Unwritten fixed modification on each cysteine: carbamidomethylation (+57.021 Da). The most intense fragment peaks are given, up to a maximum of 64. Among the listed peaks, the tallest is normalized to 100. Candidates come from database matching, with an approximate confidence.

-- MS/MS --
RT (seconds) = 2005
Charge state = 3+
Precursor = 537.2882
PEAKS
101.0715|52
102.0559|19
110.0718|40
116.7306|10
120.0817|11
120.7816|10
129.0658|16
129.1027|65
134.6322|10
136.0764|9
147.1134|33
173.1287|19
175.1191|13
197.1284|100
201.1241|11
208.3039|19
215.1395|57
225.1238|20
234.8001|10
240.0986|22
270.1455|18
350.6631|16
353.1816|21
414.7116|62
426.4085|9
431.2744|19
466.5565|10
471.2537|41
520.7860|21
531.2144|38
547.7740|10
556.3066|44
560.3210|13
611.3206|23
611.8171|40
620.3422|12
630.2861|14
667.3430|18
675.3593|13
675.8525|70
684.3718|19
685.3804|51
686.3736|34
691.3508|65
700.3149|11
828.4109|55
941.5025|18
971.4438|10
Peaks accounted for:
y1 147.1134
y3 431.2744
y4 560.3210
y5 691.3508
y6 828.4109
y6(2+) 414.7116
y7 941.5025
y7(2+) 471.2537
y8(2+) 520.7860
y9(2+) 556.3066
y10(2+) 620.3422
y11(2+) 684.3718
y1-H2O 129.1027
y10-H2O(2+) 611.3206
y10-NH3(2+) 611.8171
y11-H2O(2+) 675.3593
y11-NH3(2+) 675.8525
b2-H2O 225.1238
b3-H2O 353.1816
a1 102.0559
a2 215.1395
imm Q 101.0715
imm H 110.0718
Possible peptides:
- ELQQAVLHMEQRK, probability 0.99
Modifications: none
Precursor error: +1.3 ppm
Bond coverage: 10 of 12
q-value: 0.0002
Protein's organism: Homo sapiens
Neutral mass: 1608.843 Da
Residues the ladder does not order: E1-L2, Q11-R12

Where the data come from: Derived from Homo sapiens. Sample conditions: run type: fraction series; material: kidney cortex biopsy, pooled; fraction: gel slice 12. Peptides were generated by digestion with trypsin. The peptides were measured on Q Exactive HF.